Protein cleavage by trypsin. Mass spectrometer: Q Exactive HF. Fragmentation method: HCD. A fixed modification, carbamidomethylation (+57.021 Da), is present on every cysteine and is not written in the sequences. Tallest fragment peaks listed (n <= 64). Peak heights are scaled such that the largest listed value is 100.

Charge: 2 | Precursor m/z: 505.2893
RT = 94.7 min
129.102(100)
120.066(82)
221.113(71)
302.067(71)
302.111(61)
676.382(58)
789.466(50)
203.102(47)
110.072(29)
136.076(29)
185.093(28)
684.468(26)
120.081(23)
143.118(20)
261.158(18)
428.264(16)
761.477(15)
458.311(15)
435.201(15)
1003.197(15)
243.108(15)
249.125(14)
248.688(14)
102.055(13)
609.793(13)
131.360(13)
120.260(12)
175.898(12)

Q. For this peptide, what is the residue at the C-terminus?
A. The residue is threonine (T).

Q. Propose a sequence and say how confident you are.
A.
1. KLWTFLTT [99%]

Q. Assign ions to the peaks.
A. 102.055 is y1-H2O; 120.066 is y1; 120.081 is imm. F; 203.102 is y2-H2O; 221.113 is y2; 249.125 is int(TF); 261.158 is int(FL); 428.264 is b3; 435.201 is int(WTF); 676.382 is b5; 789.466 is b6

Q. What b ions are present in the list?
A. b3, b5 and b6.

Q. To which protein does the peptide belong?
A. Protein CROWDED NUCLEI 1 (CRWN1, F4HRT5), residues 1125 to 1132; number of other genes with the same peptide: 7.

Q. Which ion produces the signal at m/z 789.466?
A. m/z 789.466 is due to b6, that is, the first 6 residues (KLWTFL), charge 1+.